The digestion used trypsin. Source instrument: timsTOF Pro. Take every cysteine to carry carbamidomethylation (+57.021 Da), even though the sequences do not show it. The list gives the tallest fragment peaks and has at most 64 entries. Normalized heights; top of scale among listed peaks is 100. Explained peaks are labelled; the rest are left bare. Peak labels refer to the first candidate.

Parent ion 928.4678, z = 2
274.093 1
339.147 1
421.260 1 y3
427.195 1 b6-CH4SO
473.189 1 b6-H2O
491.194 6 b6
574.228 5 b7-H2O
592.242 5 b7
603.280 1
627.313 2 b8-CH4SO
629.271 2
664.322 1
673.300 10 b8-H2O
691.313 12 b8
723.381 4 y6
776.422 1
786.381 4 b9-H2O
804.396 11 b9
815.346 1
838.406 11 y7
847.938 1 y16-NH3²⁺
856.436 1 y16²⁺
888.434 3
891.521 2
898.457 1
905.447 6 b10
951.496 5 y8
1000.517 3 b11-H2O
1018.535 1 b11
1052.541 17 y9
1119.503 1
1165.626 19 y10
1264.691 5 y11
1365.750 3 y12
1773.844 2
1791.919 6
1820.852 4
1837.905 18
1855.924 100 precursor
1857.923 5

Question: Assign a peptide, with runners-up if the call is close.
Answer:
#1 GSM[Oxidation]AGATVLTIDSSQVFR	99%